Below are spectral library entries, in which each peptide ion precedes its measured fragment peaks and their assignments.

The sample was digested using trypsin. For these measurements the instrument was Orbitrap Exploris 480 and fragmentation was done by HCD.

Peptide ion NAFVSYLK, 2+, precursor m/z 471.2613
#1 (837.456 25.4)
#2 (827.467 13.7) = y7
#3 (756.430 83.0) = y6
#4 (610.358 14.2)
#5 (609.363 80.9) = y5
#6 (510.294 79.4) = y4
#7 (454.235 35.8)
#8 (439.111 9.5)
#9 (423.266 19.0) = y3
#10 (415.212 9.4)
#11 (368.624 10.7)
#12 (334.179 9.0) = internal FVS
#13 (333.159 20.5) = b3
#14 (332.163 16.6)
#15 (299.108 9.5)
#16 (288.138 14.0)
#17 (271.111 10.7)
#18 (260.198 18.6) = y2
#19 (257.096 10.7)
#20 (186.088 39.3) = b2
#21 (158.093 100.0) = a2
#22 (147.114 22.6) = y1
#23 (141.067 25.0)
#24 (139.732 9.0)
#25 (130.087 12.7) = y1-NH3
#26 (129.103 42.2) = y1-H2O
#27 (125.443 7.4)
#28 (120.081 45.2) = F immonium
#29 (113.072 12.4)
Confidence: 99%

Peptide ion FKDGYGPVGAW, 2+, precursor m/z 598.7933
#1 (1221.800 5.7)
#2 (1120.756 4.4)
#3 (1049.502 3.7) = y10
#4 (992.489 23.0) = b10
#5 (984.586 3.8)
#6 (974.479 6.0) = b10-H2O
#7 (964.498 5.9) = a10
#8 (950.645 55.2)
#9 (921.454 14.7) = b9
#10 (864.427 11.8) = b8
#11 (853.603 12.3)
#12 (846.411 8.3) = b8-H2O
#13 (836.439 6.0) = a8
#14 (828.390 3.9)
#15 (796.572 6.3)
#16 (796.370 5.1)
#17 (733.322 7.7)
#18 (717.341 6.0)
#19 (715.318 6.1)
#20 (707.483 12.1)
#21 (683.483 17.1)
#22 (668.308 11.0) = b6
#23 (611.285 5.2) = b5
#24 (589.267 5.0)
#25 (586.324 12.5)
#26 (584.416 21.4)
#27 (579.393 11.5)
#28 (529.279 4.3) = y5
#29 (485.347 9.6)
#30 (482.751 4.3)
#31 (475.826 41.5)
#32 (466.305 17.1)
#33 (447.230 4.9)
#34 (418.723 5.2)
#35 (382.213 5.2)
#36 (374.172 4.4) = b3-NH3
#37 (372.266 8.9)
#38 (367.238 11.6)
#39 (360.163 5.1)
#40 (358.161 5.4)
#41 (339.243 6.2)
#42 (329.649 4.8)
#43 (276.173 4.9) = b2
#44 (276.137 17.1) = y2
#45 (268.167 14.3)
#46 (261.092 26.1)
#47 (254.152 5.3) = internal GPV
#48 (244.166 17.6)
#49 (233.097 14.8)
#50 (226.157 4.9)
#51 (216.100 4.5)
#52 (205.098 82.6) = y1
#53 (201.125 5.2)
#54 (188.072 100.0)
#55 (173.129 12.5)
#56 (169.135 4.8)
#57 (159.092 20.2) = W immonium
#58 (155.082 13.0)
#59 (143.120 3.9)
#60 (136.076 9.2) = Y immonium
#61 (129.103 37.0)
#62 (120.081 19.7) = F immonium
#63 (104.053 11.6)
#64 (101.072 5.6)
Confidence: 99%

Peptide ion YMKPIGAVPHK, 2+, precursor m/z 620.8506
#1 (1195.312 1.8)
#2 (1077.607 2.2)
#3 (946.592 8.5) = y9
#4 (900.553 4.8)
#5 (860.476 6.1) = b8
#6 (819.513 16.3)
#7 (818.498 64.2) = y8
#8 (816.445 2.7)
#9 (800.473 5.7)
#10 (775.383 1.9)
#11 (761.395 1.9)
#12 (750.328 2.6)
#13 (749.340 2.4)
#14 (721.439 4.1) = y7
#15 (709.889 4.3)
#16 (686.327 2.8)
#17 (672.390 4.8)
#18 (611.870 4.1)
#19 (608.357 9.2) = y6
#20 (603.353 1.9)
#21 (597.861 3.6)
#22 (584.606 2.0)
#23 (566.365 5.5)
#24 (528.299 1.9)
#25 (520.268 1.8) = b4
#26 (473.800 18.9) = y9 2+
#27 (465.290 3.7) = y9-NH3 2+
#28 (464.791 2.1)
#29 (438.275 6.7) = internal PIGAV
#30 (423.204 1.8) = b3
#31 (409.751 5.9) = y8 2+
#32 (381.227 34.4) = y3
#33 (363.218 6.1) = y3-H2O
#34 (343.179 1.6)
#35 (339.205 2.7) = internal PIGA
#36 (295.114 4.0) = b2
#37 (284.174 2.7) = y2
#38 (278.801 1.9)
#39 (267.117 19.1) = a2
#40 (260.145 7.7) = internal MK
#41 (253.131 2.4)
#42 (249.125 2.7)
#43 (235.121 6.5) = internal PH
#44 (228.135 2.6) = internal GAV
#45 (221.131 1.7)
#46 (219.114 9.2)
#47 (215.144 1.9)
#48 (211.146 2.4) = internal PI
#49 (186.125 2.1)
#50 (185.167 1.9)
#51 (183.116 2.8)
#52 (175.120 5.0)
#53 (147.114 10.7) = y1
#54 (143.119 2.0)
#55 (139.979 1.8)
#56 (136.077 6.0) = Y immonium
#57 (130.087 4.6) = y1-NH3
#58 (129.103 100.0) = y1-H2O
#59 (129.093 1.3)
#60 (115.087 2.6)
#61 (110.072 4.7) = H immonium
#62 (104.658 1.8)
Confidence: 99%

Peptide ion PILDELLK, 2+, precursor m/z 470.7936
#1 (843.523 37.9) = y7
#2 (730.437 100.0) = y6
#3 (681.376 6.5) = b6
#4 (617.356 18.2) = y5
#5 (584.331 9.3)
#6 (568.303 10.6) = b5
#7 (502.327 11.0) = y4
#8 (463.596 5.1)
#9 (439.261 6.7) = b4
#10 (373.283 6.4) = y3
#11 (358.164 23.8) = internal LDE
#12 (333.272 4.9)
#13 (260.200 12.9) = y2
#14 (211.145 28.5) = b2
#15 (191.945 5.7)
#16 (183.150 83.4) = a2
#17 (147.114 21.7) = y1
#18 (138.460 4.8)
#19 (130.087 6.8) = y1-NH3
#20 (129.103 10.3) = y1-H2O
Confidence: 98%